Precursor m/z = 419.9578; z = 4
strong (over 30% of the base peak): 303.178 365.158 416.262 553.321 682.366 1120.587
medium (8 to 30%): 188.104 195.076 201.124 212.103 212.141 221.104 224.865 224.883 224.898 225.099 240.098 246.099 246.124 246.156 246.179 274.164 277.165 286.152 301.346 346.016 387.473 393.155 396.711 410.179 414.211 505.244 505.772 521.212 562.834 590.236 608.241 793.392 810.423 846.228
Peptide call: EQGSHQSLQEHLQR (probable, 90%)
Calculated monoisotopic mass: 1675.8026 Da; Mass error: -0.3 ppm; Explained intensity: 61%; Bonds covered: 6 of 13; Protein: Serine/threonine-protein kinase CBK1 (CBK1, P53894); Residues: 60-73; Taxon: Saccharomyces cerevisiae; Residues whose order the peaks leave open: E1-Q6, S7-L8, Q13-R14
Peak identities: 201.124 is internal-SL, 225.099 is internal-SH, 240.098 is b2-H2O, 277.165 is y4 2+, 286.152 is y2-NH3, 303.178 is y2, 396.711 is y6-H2O 2+, 410.179 is internal-QGSH, 416.262 is y3, 505.772 is y8 2+, 521.212 is b5-H2O, 553.321 is y4, 682.366 is y5, 793.392 is y6-NH3, 810.423 is y6, 1120.587 is y9-H2O

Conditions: The analysed material came from Saccharomyces cerevisiae. Protease: trypsin. Mass spectrometer used: Orbitrap Fusion Lumos. These are deconvoluted peaks, so an ion of higher charge, the precursor included, can appear at its 1+ m/z.